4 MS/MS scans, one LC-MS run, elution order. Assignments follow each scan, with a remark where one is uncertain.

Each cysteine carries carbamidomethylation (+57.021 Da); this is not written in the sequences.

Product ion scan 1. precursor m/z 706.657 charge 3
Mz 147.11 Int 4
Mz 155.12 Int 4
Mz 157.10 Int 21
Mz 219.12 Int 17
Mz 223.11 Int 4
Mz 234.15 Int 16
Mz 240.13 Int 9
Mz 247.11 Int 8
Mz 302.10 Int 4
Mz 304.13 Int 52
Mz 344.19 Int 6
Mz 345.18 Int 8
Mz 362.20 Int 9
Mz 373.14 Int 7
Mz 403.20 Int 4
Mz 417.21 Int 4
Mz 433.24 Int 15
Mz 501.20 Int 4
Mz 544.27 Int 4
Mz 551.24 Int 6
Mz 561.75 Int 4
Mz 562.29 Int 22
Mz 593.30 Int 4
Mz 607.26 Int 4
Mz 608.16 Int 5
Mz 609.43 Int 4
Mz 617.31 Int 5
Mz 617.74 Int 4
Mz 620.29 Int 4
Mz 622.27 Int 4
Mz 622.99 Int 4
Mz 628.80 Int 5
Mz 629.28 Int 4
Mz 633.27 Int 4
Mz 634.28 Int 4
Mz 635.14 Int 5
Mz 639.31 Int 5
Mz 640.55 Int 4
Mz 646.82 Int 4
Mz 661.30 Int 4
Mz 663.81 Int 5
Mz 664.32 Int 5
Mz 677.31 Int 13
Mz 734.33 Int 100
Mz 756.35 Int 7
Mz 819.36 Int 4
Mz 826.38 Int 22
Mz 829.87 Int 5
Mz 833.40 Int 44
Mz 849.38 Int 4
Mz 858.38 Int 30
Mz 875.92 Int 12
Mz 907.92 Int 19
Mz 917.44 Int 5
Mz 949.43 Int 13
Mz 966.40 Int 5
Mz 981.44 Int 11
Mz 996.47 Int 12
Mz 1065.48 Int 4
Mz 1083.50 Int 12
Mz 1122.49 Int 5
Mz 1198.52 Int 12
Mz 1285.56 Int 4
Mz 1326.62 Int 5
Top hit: M(+15.99)VGM(+15.99)GQKDSYVGDEAQSKR (55%)
Precursor neutral mass: 2116.949 Da
Peak identities:
Mz 147.11 Int 4 "none"
Mz 155.12 Int 4 "none"
Mz 157.10 Int 21 "none"
Mz 219.12 Int 17 "a2"
Mz 223.11 Int 4 "none"
Mz 234.15 Int 16 "none"
Mz 240.13 Int 9 "b3-CH4SO"
Mz 247.11 Int 8 "b2"
Mz 302.10 Int 4 "int GDE"
Mz 304.13 Int 52 "b3"
Mz 344.19 Int 6 "int QSK"
Mz 345.18 Int 8 "none"
Mz 362.20 Int 9 "none"
Mz 373.14 Int 7 "int GDEA"
Mz 403.20 Int 4 "none"
Mz 417.21 Int 4 "y7²⁺"
Mz 433.24 Int 15 "none"
Mz 501.20 Int 4 "none"
Mz 544.27 Int 4 "none"
Mz 551.24 Int 6 "none"
Mz 561.75 Int 4 "none"
Mz 562.29 Int 22 "none"
Mz 593.30 Int 4 "none"
Mz 607.26 Int 4 "none"
Mz 608.16 Int 5 "none"
Mz 609.43 Int 4 "none"
Mz 617.31 Int 5 "none"
Mz 617.74 Int 4 "none"
Mz 620.29 Int 4 "y11²⁺"
Mz 622.27 Int 4 "none"
Mz 622.99 Int 4 "none"
Mz 628.80 Int 5 "none"
Mz 629.28 Int 4 "none"
Mz 633.27 Int 4 "none"
Mz 634.28 Int 4 "b12-H2O²⁺"
Mz 635.14 Int 5 "none"
Mz 639.31 Int 5 "none"
Mz 640.55 Int 4 "none"
Mz 646.82 Int 4 "none"
Mz 661.30 Int 4 "none"
Mz 663.81 Int 5 "none"
Mz 664.32 Int 5 "none"
Mz 677.31 Int 13 "none"
Mz 734.33 Int 100 "none"
Mz 756.35 Int 7 "none"
Mz 819.36 Int 4 "none"
Mz 826.38 Int 22 "none"
Mz 829.87 Int 5 "none"
Mz 833.40 Int 44 "y7"
Mz 849.38 Int 4 "none"
Mz 858.38 Int 30 "none"
Mz 875.92 Int 12 "y16-CH4SO²⁺"
Mz 907.92 Int 19 "y16²⁺"
Mz 917.44 Int 5 "none"
Mz 949.43 Int 13 "none"
Mz 966.40 Int 5 "b9"
Mz 981.44 Int 11 "none"
Mz 996.47 Int 12 "none"
Mz 1065.48 Int 4 "none"
Mz 1083.50 Int 12 "none"
Mz 1122.49 Int 5 "none"
Mz 1198.52 Int 12 "none"
Mz 1285.56 Int 4 "b12"
Mz 1326.62 Int 5 "none"

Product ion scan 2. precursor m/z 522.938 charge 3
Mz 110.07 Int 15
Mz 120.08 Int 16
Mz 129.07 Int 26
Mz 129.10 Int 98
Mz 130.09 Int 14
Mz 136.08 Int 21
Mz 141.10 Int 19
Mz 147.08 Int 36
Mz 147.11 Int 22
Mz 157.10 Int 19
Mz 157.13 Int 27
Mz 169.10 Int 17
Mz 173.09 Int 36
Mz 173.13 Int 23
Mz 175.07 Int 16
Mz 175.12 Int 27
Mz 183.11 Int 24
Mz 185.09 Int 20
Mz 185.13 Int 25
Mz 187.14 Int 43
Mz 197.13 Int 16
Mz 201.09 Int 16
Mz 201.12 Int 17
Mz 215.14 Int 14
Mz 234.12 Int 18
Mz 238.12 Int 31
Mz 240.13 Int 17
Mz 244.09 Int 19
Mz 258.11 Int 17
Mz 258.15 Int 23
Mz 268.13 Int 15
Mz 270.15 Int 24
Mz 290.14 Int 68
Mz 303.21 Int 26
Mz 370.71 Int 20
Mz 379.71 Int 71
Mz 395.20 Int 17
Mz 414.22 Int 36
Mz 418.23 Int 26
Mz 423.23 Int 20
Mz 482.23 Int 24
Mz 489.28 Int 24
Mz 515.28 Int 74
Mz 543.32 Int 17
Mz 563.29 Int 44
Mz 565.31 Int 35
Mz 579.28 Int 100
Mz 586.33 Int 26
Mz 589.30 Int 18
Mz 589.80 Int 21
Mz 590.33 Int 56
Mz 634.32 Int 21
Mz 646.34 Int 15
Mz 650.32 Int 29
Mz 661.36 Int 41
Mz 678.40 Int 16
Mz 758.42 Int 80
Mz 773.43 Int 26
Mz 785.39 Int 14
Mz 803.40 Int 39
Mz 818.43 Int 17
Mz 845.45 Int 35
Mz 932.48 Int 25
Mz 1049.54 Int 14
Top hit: SSTIQDQQLFDRK picked at isotope +1 (85%)
Mods: none | Theoretical neutral mass: 1564.7845 Da | Precursor neutral mass: 1565.792 Da (M+1 peak)
Peak identities:
Mz 110.07 Int 15 "none"
Mz 120.08 Int 16 "F immonium"
Mz 129.07 Int 26 "none"
Mz 129.10 Int 98 "y1-H2O"
Mz 130.09 Int 14 "y1-NH3"
Mz 136.08 Int 21 "none"
Mz 141.10 Int 19 "none"
Mz 147.08 Int 36 "a2"
Mz 147.11 Int 22 "y1"
Mz 157.10 Int 19 "none"
Mz 157.13 Int 27 "none"
Mz 169.10 Int 17 "none"
Mz 173.09 Int 36 "none"
Mz 173.13 Int 23 "none"
Mz 175.07 Int 16 "b2"
Mz 175.12 Int 27 "none"
Mz 183.11 Int 24 "none"
Mz 185.09 Int 20 "none"
Mz 185.13 Int 25 "none"
Mz 187.14 Int 43 "none"
Mz 197.13 Int 16 "none"
Mz 201.09 Int 16 "none"
Mz 201.12 Int 17 "none"
Mz 215.14 Int 14 "none"
Mz 234.12 Int 18 "none"
Mz 238.12 Int 31 "none"
Mz 240.13 Int 17 "none"
Mz 244.09 Int 19 "none"
Mz 258.11 Int 17 "b3-H2O"
Mz 258.15 Int 23 "none"
Mz 268.13 Int 15 "none"
Mz 270.15 Int 24 "none"
Mz 290.14 Int 68 "none"
Mz 303.21 Int 26 "y2"
Mz 370.71 Int 20 "none"
Mz 379.71 Int 71 "none"
Mz 395.20 Int 17 "none"
Mz 414.22 Int 36 "none"
Mz 418.23 Int 26 "none"
Mz 423.23 Int 20 "none"
Mz 482.23 Int 24 "none"
Mz 489.28 Int 24 "none"
Mz 515.28 Int 74 "none"
Mz 543.32 Int 17 "none"
Mz 563.29 Int 44 "none"
Mz 565.31 Int 35 "y4"
Mz 579.28 Int 100 "none"
Mz 586.33 Int 26 "none"
Mz 589.30 Int 18 "y9²⁺"
Mz 589.80 Int 21 "y9²⁺ iso1"
Mz 590.33 Int 56 "none"
Mz 634.32 Int 21 "none"
Mz 646.34 Int 15 "none"
Mz 650.32 Int 29 "none"
Mz 661.36 Int 41 "y5-NH3"
Mz 678.40 Int 16 "y5"
Mz 758.42 Int 80 "none"
Mz 773.43 Int 26 "none"
Mz 785.39 Int 14 "none"
Mz 803.40 Int 39 "none"
Mz 818.43 Int 17 "none"
Mz 845.45 Int 35 "none"
Mz 932.48 Int 25 "none"
Mz 1049.54 Int 14 "y8"
Probable second peptide in the scan: LSSPATLNSR (2+), giving y1 175.12, b2 201.12, y4 489.28, y5 590.33, y7 758.42, y8 845.45, y9 932.48

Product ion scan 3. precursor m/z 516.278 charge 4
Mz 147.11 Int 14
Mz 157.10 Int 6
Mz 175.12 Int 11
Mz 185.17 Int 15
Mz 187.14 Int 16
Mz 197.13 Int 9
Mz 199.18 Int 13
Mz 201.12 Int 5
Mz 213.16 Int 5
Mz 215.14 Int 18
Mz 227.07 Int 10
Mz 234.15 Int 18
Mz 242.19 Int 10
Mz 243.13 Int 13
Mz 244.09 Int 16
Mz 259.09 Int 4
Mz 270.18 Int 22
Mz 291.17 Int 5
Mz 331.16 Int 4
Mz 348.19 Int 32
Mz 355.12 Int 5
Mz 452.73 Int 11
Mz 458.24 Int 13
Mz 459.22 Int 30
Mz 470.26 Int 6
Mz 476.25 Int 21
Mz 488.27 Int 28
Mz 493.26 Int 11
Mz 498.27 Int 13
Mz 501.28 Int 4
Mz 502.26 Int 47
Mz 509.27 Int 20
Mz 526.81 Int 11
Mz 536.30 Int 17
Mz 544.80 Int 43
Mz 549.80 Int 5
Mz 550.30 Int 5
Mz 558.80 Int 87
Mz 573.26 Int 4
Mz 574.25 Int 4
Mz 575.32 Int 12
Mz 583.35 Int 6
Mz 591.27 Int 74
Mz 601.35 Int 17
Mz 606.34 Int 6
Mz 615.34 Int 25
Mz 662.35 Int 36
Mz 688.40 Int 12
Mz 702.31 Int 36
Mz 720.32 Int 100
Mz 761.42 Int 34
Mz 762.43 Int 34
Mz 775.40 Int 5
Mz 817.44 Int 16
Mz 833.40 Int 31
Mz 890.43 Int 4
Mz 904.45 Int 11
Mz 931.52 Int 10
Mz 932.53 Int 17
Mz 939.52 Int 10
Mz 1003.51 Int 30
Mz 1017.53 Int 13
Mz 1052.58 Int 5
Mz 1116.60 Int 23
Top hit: IKKM(+15.99)EEEVLLLEDQNSK (99%)
Mods: oxidation on M4 | Theoretical neutral mass: 2061.0664 Da | Precursor neutral mass: 2061.083 Da
Peak identities:
Mz 147.11 Int 14 "y1"
Mz 157.10 Int 6 "none"
Mz 175.12 Int 11 "none"
Mz 185.17 Int 15 "int VL-CO"
Mz 187.14 Int 16 "none"
Mz 197.13 Int 9 "none"
Mz 199.18 Int 13 "none"
Mz 201.12 Int 5 "none"
Mz 213.16 Int 5 "int VL"
Mz 215.14 Int 18 "int LE-CO"
Mz 227.07 Int 10 "none"
Mz 234.15 Int 18 "y2"
Mz 242.19 Int 10 "b2"
Mz 243.13 Int 13 "int LE"
Mz 244.09 Int 16 "int DQ"
Mz 259.09 Int 4 "int EE"
Mz 270.18 Int 22 "none"
Mz 291.17 Int 5 "none"
Mz 331.16 Int 4 "y3-NH3"
Mz 348.19 Int 32 "y3"
Mz 355.12 Int 5 "none"
Mz 452.73 Int 11 "b7²⁺"
Mz 458.24 Int 13 "y4-H2O"
Mz 459.22 Int 30 "y4-NH3"
Mz 470.26 Int 6 "none"
Mz 476.25 Int 21 "y4"
Mz 488.27 Int 28 "none"
Mz 493.26 Int 11 "b8-H2O²⁺"
Mz 498.27 Int 13 "none"
Mz 501.28 Int 4 "none"
Mz 502.26 Int 47 "b8²⁺"
Mz 509.27 Int 20 "none"
Mz 526.81 Int 11 "none"
Mz 536.30 Int 17 "none"
Mz 544.80 Int 43 "none"
Mz 549.80 Int 5 "b9-H2O²⁺"
Mz 550.30 Int 5 "b9-H2O²⁺ iso1"
Mz 558.80 Int 87 "b9²⁺"
Mz 573.26 Int 4 "y5-H2O"
Mz 574.25 Int 4 "y5-NH3"
Mz 575.32 Int 12 "none"
Mz 583.35 Int 6 "none"
Mz 591.27 Int 74 "y5"
Mz 601.35 Int 17 "none"
Mz 606.34 Int 6 "b10-H2O²⁺"
Mz 615.34 Int 25 "b10²⁺"
Mz 662.35 Int 36 "none"
Mz 688.40 Int 12 "none"
Mz 702.31 Int 36 "y6-H2O"
Mz 720.32 Int 100 "y6"
Mz 761.42 Int 34 "none"
Mz 762.43 Int 34 "none"
Mz 775.40 Int 5 "b6"
Mz 817.44 Int 16 "none"
Mz 833.40 Int 31 "y7"
Mz 890.43 Int 4 "none"
Mz 904.45 Int 11 "b7"
Mz 931.52 Int 10 "none"
Mz 932.53 Int 17 "none"
Mz 939.52 Int 10 "b8-CH4SO"
Mz 1003.51 Int 30 "b8"
Mz 1017.53 Int 13 "none"
Mz 1052.58 Int 5 "none"
Mz 1116.60 Int 23 "b9"

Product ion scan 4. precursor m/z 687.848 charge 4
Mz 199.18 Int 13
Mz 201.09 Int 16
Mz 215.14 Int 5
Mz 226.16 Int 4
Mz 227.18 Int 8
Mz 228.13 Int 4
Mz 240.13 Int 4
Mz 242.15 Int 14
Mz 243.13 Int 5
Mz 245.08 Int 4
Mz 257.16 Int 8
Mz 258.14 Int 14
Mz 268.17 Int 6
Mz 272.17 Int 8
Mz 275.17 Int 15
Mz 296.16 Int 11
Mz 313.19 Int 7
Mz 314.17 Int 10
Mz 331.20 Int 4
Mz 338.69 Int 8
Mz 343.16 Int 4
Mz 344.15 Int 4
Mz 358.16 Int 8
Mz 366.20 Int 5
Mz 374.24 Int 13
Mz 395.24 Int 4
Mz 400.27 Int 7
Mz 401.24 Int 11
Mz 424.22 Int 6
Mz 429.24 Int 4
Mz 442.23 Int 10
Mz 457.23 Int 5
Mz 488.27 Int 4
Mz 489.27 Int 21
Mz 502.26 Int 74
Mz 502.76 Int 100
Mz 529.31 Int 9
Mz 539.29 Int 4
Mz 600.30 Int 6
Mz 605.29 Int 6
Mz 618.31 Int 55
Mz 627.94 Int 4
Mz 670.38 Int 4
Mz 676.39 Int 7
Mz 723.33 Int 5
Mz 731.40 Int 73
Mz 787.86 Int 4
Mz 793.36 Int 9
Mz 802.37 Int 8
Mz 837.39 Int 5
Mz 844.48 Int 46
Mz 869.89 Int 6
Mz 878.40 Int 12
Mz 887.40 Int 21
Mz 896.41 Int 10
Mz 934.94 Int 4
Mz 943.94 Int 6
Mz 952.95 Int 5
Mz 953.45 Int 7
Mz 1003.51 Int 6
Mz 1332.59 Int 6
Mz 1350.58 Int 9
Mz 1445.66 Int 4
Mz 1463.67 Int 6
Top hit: EAIQPKDDKNTM(+15.99)TDSTILLEDVQK (99%)
Mods: oxidation on M12 | Theoretical neutral mass: 2747.3535 Da | Precursor neutral mass: 2747.363 Da
Peak identities:
Mz 199.18 Int 13 "int IL-CO"
Mz 201.09 Int 16 "b2"
Mz 215.14 Int 5 "int TI"
Mz 226.16 Int 4 "int PK"
Mz 227.18 Int 8 "int IL"
Mz 228.13 Int 4 "int VQ"
Mz 240.13 Int 4 "none"
Mz 242.15 Int 14 "int IQ"
Mz 243.13 Int 5 "int LE"
Mz 245.08 Int 4 "int ED"
Mz 257.16 Int 8 "y2-H2O"
Mz 258.14 Int 14 "y2-NH3"
Mz 268.17 Int 6 "none"
Mz 272.17 Int 8 "none"
Mz 275.17 Int 15 "y2"
Mz 296.16 Int 11 "b3-H2O"
Mz 313.19 Int 7 "int AIQ"
Mz 314.17 Int 10 "b3"
Mz 331.20 Int 4 "none"
Mz 338.69 Int 8 "none"
Mz 343.16 Int 4 "int DVQ"
Mz 344.15 Int 4 "int EDV"
Mz 358.16 Int 8 "int LED"
Mz 366.20 Int 5 "y6²⁺"
Mz 374.24 Int 13 "y3"
Mz 395.24 Int 4 "none"
Mz 400.27 Int 7 "none"
Mz 401.24 Int 11 "none"
Mz 424.22 Int 6 "b4-H2O"
Mz 429.24 Int 4 "none"
Mz 442.23 Int 10 "b4"
Mz 457.23 Int 5 "int LEDV"
Mz 488.27 Int 4 "none"
Mz 489.27 Int 21 "y4"
Mz 502.26 Int 74 "none"
Mz 502.76 Int 100 "none"
Mz 529.31 Int 9 "none"
Mz 539.29 Int 4 "b5"
Mz 600.30 Int 6 "y5-H2O"
Mz 605.29 Int 6 "none"
Mz 618.31 Int 55 "y5"
Mz 627.94 Int 4 "none"
Mz 670.38 Int 4 "none"
Mz 676.39 Int 7 "none"
Mz 723.33 Int 5 "none"
Mz 731.40 Int 73 "y6"
Mz 787.86 Int 4 "none"
Mz 793.36 Int 9 "b14-H2O²⁺"
Mz 802.37 Int 8 "b14²⁺"
Mz 837.39 Int 5 "none"
Mz 844.48 Int 46 "y7"
Mz 869.89 Int 6 "none"
Mz 878.40 Int 12 "none"
Mz 887.40 Int 21 "b16-H2O²⁺"
Mz 896.41 Int 10 "b16²⁺"
Mz 934.94 Int 4 "none"
Mz 943.94 Int 6 "b17-H2O²⁺"
Mz 952.95 Int 5 "b17²⁺"
Mz 953.45 Int 7 "b17²⁺ iso1"
Mz 1003.51 Int 6 "none"
Mz 1332.59 Int 6 "none"
Mz 1350.58 Int 9 "none"
Mz 1445.66 Int 4 "none"
Mz 1463.67 Int 6 "none"

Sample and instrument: Organisms in this study: Homo sapiens and Mus musculus. Experimental condition: material: cortex; genotype: wild type; treatment: immunoprecipitation with anti-CUL3; time: adult; extract: immunoprecipitate. The peptides come from proteins digested with trypsin. Tandem mass spectra were obtained on Q Exactive by means of HCD fragmentation.